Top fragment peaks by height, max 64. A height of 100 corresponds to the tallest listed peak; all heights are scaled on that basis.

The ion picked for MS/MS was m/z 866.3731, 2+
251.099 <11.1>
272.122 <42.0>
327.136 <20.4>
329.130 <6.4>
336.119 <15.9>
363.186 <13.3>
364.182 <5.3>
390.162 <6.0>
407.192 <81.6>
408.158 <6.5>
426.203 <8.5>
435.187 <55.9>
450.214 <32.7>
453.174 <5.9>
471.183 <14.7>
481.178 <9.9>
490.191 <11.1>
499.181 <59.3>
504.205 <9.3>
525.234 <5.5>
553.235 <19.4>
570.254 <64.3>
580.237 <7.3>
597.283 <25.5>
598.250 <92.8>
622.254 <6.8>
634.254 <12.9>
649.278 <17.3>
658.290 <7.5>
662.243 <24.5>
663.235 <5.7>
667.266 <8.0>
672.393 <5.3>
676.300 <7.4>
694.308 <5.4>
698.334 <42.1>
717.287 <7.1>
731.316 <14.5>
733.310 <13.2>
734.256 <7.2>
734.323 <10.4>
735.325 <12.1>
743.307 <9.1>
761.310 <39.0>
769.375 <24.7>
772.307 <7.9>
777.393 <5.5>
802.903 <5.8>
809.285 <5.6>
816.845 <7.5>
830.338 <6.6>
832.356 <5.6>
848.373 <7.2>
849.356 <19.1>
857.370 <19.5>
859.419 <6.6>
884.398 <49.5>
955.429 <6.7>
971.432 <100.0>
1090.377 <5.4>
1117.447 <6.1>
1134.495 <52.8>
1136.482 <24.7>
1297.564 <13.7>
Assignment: VGDYYYSDATFSSEK (firm, 99%)
PTMs: none
Mass error: +0.3 ppm
Intensity explained: 71%
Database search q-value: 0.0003
Peak identities: 363.19 (y3 +SEK) | 450.21 (y4 +S) | 597.28 (y5 +F) | 698.33 (y6 +T) | 769.38 (y7 +A) | 884.40 (y8 +D) | 971.43 (y9 +S) | 1134.50 (y10 +Y) | 1297.56 (y11 +Y) | 649.28 (y11 2+) | 816.85 (y14 2+ +GDY) | 272.12 (b3 +VGD) | 435.19 (b4 +Y) | 598.25 (b5 +Y) | 761.31 (b6 +Y) | 580.24 (b5-H2O) | 743.31 (b6-H2O) | 830.34 (b7-H2O) | 1117.45 (b10-H2O) | 407.19 (a4) | 570.25 (a5) | 857.37 (prec-H2O 2+) | 327.14 (int YY) | 336.12 (int GDY) | 499.18 (int GDYY)

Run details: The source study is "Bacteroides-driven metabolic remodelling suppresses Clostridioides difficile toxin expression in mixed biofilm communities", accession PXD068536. Taxonomy: Phocaeicola dorei CL02T00C15. Sample conditions: strain: CL02T00C15; medium: SAB+ broth. Protein digestion was performed with trypsin. Recorded on timsTOF Pro.